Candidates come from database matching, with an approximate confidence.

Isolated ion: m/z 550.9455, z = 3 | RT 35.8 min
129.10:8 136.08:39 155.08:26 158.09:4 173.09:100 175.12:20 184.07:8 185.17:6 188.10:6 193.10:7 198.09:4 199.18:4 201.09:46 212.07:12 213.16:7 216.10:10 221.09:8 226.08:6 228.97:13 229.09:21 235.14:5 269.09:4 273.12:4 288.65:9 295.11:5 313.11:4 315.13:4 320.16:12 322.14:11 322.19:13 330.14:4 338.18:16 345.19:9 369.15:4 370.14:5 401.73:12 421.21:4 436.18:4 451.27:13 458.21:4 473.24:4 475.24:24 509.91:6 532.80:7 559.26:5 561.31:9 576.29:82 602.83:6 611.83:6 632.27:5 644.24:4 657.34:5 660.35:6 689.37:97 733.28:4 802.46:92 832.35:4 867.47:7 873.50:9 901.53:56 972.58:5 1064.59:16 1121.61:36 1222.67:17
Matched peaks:
immonium Y 136.08
y1-NH3+ 158.09
a2+ 173.09
y1+ 175.12
internal VI-CO 185.17
internal NT-CO 188.10
internal GY-CO 193.10
internal NT-H2O 198.09
b2+ 201.09
internal VI 213.16
internal NT 216.10
internal GY 221.09
internal NN 229.09
internal NTG 273.12
y4++ 288.65
b3+ 315.13
internal GYV 320.16
internal TGY 322.14
internal NNT 330.14
y2+ 338.18
y5++ 345.19
y6++ 401.73
internal TGYV 421.21
internal NTGY 436.18
y7++ 451.27
y3-NH3+ 458.21
y3+ 475.24
y8++ 532.80
y4-NH3+ 559.26
y9++ 561.31
y4+ 576.29
y10-H2O++ 602.83
y10++ 611.83
y11-NH3++ 660.35
y5+ 689.37
b7-NH3+ 733.28
y6+ 802.46
b8-NH3+ 832.35
y7+ 901.53
y8+ 1064.59
y9+ 1121.61
y10+ 1222.67
Candidate: AENNTGYVIITHYR
How sure: 99%
Modifications: none | Formula: C73H111N21O23 | Calculated monoisotopic mass: 1649.8162 Da | Precursor mass error: -0.9 ppm | Share of listed intensity explained: 84% | Backbone bonds with an ion: 12 of 13 | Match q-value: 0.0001 | Residues whose order the peaks leave open: A1-E2

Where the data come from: Experimental condition: organism: Metallosphaera javensis; material: whole cells; treatment: none (host monoculture). Peptides were produced with trypsin as the protease. The spectra come from Orbitrap Exploris 480, and fragmentation was by HCD.